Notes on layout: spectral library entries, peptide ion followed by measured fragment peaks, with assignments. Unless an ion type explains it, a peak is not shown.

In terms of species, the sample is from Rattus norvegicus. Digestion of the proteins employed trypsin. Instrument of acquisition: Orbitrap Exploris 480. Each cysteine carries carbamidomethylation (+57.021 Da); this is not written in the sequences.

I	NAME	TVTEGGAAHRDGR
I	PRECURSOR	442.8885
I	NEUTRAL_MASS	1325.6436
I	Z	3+
m/z (Th)	rel_int	Ion
173.128	1.000	a2
175.119	0.390	y1
186.087	0.115	int(GGA)
201.124	0.227	b2
232.140	0.396	y2
391.703	0.049	y7(2+)
440.213	0.074	y9-17(2+)
504.244	0.054	y10-18(2+)
694.333	0.039	y6-17
782.398	0.098	y7
896.445	0.317	y9
1025.484	0.122	y10
1126.535	0.806	y11
Confidence: near certain, 99%

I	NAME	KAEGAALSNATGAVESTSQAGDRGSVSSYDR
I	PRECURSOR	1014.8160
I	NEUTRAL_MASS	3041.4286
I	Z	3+
m/z (Th)	rel_int	Ion
172.145	0.015	a2
175.119	0.470	y1
200.103	0.016	int(QA)
200.139	0.115	b2
201.087	0.014	int(AE)
258.108	0.059	int(AEG)
273.119	0.022	y2-17
301.151	0.030	int(ATGA)
313.187	0.019	int(GAAL)
329.146	0.117	int(AEGA)
329.182	0.159	b3
386.203	0.050	b4
429.245	0.062	a5
457.240	0.211	b5
500.283	0.065	a6
528.277	0.224	b6
540.239	0.014	y4
613.366	0.091	a7
627.275	0.027	y5
641.361	0.270	b7
699.322	0.017	y13(2+)
726.341	0.016	y6
728.392	0.079	b8
813.376	0.016	y7
842.436	0.052	b9
870.394	0.053	y8
892.399	0.014	y17-18(2+)
913.475	0.061	b10
942.430	0.016	y18-17(2+)
1008.814	0.187	p-18(3+)
1009.145	0.461	p-17(3+)
1026.495	0.300	y9
1071.543	0.018	b12
1142.579	0.029	b13
1180.533	0.028	y11-18
1198.544	0.022	y11
1241.650	0.031	b14
1252.564	0.032	y12-17
1269.586	0.019	y12
1370.691	0.036	b15
1484.672	0.024	y14
1585.723	0.028	y15
1672.750	0.166	y16
1801.792	0.100	y17
1900.865	0.078	y18
2016.943	0.020	b22
2111.972	0.016	y21-18
2129.969	0.325	y21
2201.006	0.275	y22
2315.049	0.320	y23
2402.082	1.000	y24
2515.165	0.523	y25
2586.200	0.474	y26
2657.238	0.118	y27
2714.263	0.336	y28
2843.309	0.219	y29
2868.333	0.087	b30
2914.346	0.212	y30
Confidence: near certain, 99%